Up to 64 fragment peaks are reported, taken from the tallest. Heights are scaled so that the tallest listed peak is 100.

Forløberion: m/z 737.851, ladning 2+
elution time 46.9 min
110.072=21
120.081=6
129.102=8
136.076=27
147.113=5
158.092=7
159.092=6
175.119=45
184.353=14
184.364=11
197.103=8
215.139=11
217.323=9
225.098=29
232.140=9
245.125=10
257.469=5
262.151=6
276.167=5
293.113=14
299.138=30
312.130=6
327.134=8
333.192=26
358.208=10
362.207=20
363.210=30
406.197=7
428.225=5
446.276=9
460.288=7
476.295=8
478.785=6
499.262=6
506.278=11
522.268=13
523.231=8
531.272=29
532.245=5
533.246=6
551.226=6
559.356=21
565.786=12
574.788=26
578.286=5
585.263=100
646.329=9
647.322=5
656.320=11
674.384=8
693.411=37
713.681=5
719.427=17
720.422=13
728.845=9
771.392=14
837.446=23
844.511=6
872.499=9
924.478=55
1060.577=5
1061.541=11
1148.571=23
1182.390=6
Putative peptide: YYSHSYDVAITR (confidence 99%)
Mods: none | Chemical formula: C67H95N17O21 | Calculated mass: 1473.6888 Da | Intensity explained: 49% | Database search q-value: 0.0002 | From protein: Glucose dehydrogenase/choline dehydrogenase/mandelonitrile lyase (GMC oxidoreductase family) (A0A0F7SQV9) | Location: 539-550 | Order not fixed by the main ion series: A9-I10
Peak labels:
- y1 +R, 175.119
- y2 +T, 276.167
- y4 +AI, 460.288
- y5 +V, 559.356
- y6 +D, 674.384
- y7 +Y, 837.446
- y8 +S, 924.478
- y9 +H, 1061.541
- y9²⁺, 531.272
- y10 +S, 1148.571
- y10²⁺, 574.788
- y11²⁺ +Y, 656.320
- b2 +YY, 327.134
- b4 +SH, 551.226
- y1-NH3, 158.092
- y9-H2O²⁺, 522.268
- y10-H2O²⁺, 565.786
- a2, 299.138
- a4, 523.231
- prec-H2O²⁺, 728.845
- SH-CO internal, 197.103
- IT internal, 215.139
- SH internal, 225.098
- SHS internal, 312.130
- immonium H, 110.072
- immonium Y, 136.076

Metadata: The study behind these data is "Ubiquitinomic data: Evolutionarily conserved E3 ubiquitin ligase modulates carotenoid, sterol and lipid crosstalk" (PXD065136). The sample comes from Phaffia rhodozyma. Protease: trypsin. Acquired on Q Exactive HF-X with HCD.